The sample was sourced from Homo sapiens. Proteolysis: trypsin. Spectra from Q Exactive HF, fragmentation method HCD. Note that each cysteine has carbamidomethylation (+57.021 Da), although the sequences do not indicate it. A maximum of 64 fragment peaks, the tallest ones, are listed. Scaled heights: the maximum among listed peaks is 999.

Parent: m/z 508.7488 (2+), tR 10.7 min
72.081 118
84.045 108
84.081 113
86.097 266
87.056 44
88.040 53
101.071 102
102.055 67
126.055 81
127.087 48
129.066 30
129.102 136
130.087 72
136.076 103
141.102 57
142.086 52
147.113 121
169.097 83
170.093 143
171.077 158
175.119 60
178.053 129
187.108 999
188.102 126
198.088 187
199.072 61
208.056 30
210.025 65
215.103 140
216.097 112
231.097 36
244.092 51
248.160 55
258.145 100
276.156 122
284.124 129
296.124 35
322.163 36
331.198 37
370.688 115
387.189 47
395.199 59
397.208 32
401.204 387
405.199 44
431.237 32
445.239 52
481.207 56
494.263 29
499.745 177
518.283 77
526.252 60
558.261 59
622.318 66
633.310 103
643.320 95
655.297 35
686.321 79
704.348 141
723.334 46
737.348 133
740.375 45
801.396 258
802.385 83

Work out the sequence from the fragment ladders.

With a charge of 2+, the precursor at m/z 508.7488 amounts to 1015.483 Da as a neutral molecule.

y-ion ladder, read starting at the C-terminus, from H2O plus a proton (19.018):
y1 147.113: +128.095 = K
y2 276.156: +129.043 = E
y3 405.199: +129.043 = E
y4 518.283: +113.084 = L/I
y5 633.310: +115.027 = D
y6 704.348: +71.038 = A
y7 801.396: +97.048 = P
Spacing between the final y ion and MH+: 215.09 = a gap (could be N + T, or Q + S, in either order)

What the steps support is [215.09 Da]PADLEEK; they leave the rest open. Each L may be isoleucine.

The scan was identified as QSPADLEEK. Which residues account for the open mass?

Gap 215.09 -> QS (215.091)
The peptide's calculated mass is 1015.482 Da.

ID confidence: 0.99
Ion assignments: 147.113 -> y1, 276.156 -> y2, 405.199 -> y3, 518.283 -> y4, 633.310 -> y5, 704.348 -> y6, 801.396 -> y7, 401.204 -> y7++, 216.097 -> b2, 129.102 -> y1-H2O, 130.087 -> y1-NH3, 258.145 -> y2-H2O, 387.189 -> y3-H2O, 198.088 -> b2-H2O, 199.072 -> b2-NH3, 296.124 -> b3-NH3, 481.207 -> b5-H2O, 723.334 -> b7-H2O, 101.071 -> a1, 188.102 -> a2, 499.745 -> p-H2O++, 284.124 -> internal-PAD, 397.208 -> internal-PADL, 526.252 -> internal-PADLE, 655.297 -> internal-PADLEE, 84.045 -> imm E-H2O, 84.081 -> imm K-NH3, 86.097 -> imm L/I, 88.040 -> imm D, 102.055 -> imm E